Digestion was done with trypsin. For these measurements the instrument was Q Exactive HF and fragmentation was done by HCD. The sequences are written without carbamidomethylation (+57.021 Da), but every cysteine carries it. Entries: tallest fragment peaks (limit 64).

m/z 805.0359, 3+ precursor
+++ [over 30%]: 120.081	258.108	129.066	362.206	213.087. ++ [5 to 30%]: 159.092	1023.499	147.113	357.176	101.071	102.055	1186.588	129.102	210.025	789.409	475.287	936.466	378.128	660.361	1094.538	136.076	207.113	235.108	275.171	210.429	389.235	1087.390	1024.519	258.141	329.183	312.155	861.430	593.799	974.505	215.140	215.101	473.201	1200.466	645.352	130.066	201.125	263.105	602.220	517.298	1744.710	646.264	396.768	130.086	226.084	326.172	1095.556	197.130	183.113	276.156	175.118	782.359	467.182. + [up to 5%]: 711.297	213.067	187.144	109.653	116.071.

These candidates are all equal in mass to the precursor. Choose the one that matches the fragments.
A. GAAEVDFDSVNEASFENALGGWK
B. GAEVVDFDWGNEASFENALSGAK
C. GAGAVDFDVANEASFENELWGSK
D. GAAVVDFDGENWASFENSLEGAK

Choice B, GAEVVDFDWGNEASFENALSGAK. Matched b and y ions by option: 2 for A, 12 for B, 2 for C and 4 for D.

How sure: very high
Peaks accounted for: y_1 (147.113), y_3 (275.171), y_4 (362.206), y_5 (475.287), y_7 (660.361), y_8 (789.409), y_9 (936.466), y_10 (1023.499), y_11 (1094.538), b_2 (129.066), b_3 (258.108), b_4 (357.176), y_1-H2O (129.102), y_1-NH3 (130.086), y_2-NH3 (201.125), y_3-NH3 (258.141), y_15-NH3++ (782.359), a_2 (101.071), a_4 (329.183), internal SF-CO (207.113), internal VD (215.101), internal SF (235.108), internal DFD (378.128), imm E (102.055), imm F (120.081), imm W (159.092)